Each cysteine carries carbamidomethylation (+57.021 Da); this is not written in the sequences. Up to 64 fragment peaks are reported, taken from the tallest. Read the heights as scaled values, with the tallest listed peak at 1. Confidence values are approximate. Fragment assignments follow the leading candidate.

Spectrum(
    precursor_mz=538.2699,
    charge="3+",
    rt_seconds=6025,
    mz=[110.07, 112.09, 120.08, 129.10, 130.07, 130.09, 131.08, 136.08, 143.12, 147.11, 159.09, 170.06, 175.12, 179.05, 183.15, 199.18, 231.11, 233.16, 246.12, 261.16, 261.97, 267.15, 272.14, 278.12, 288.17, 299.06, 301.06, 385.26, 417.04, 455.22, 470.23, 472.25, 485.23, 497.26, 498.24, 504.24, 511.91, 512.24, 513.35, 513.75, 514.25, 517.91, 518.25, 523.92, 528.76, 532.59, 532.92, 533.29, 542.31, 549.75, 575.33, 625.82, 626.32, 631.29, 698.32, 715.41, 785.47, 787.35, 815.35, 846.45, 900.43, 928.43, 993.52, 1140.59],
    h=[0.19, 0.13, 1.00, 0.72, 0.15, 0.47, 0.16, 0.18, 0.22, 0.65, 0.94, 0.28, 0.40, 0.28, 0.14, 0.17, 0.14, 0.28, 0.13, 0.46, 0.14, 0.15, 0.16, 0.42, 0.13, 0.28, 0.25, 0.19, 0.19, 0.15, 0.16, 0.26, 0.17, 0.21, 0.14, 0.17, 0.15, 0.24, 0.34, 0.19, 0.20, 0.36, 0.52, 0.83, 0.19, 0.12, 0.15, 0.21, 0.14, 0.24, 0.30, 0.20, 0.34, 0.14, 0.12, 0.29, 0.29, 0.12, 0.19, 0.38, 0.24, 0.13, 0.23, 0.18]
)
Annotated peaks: 175.12 [y1 +R]; 385.26 [y3 +PL]; 513.35 [y4 +K]; 715.41 [y6 +SD]; 846.45 [y7 +M]; 993.52 [y8 +F]; 497.26 [y8^2]; 1140.59 [y9 +F]; 625.82 [y10-H2O^2]; 626.32 [y10-NH3^2]; 131.08 [a2]; 532.59 [precursor-NH3^3]; 112.09 [immonium R-NH3]; 120.08 [immonium F]; 159.09 [immonium W]; 532.92 [precursor-NH3^3+i]
Best hit: ASWQFFMSDKPLR (confidence 99%)
PTMs: none
Calculated mass: 1611.7868 Da
Explained intensity: 30%
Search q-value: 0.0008
Organism: Bos taurus
Neutral mass: 1611.788 Da
Cleavage: one end was not made by the enzyme
Order not fixed by the main ion series: A1-Q4, S8-D9, P11-L12

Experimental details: The sample material stems from Bos taurus. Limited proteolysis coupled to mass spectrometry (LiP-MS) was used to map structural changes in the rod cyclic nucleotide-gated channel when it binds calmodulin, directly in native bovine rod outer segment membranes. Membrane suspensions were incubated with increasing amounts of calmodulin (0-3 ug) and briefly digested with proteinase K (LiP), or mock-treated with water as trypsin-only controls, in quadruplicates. Conditions of this sample: material: rod outer segment membranes. Cleaved with trypsin. The instrument was Orbitrap Exploris 480, and the fragmentation method was HCD.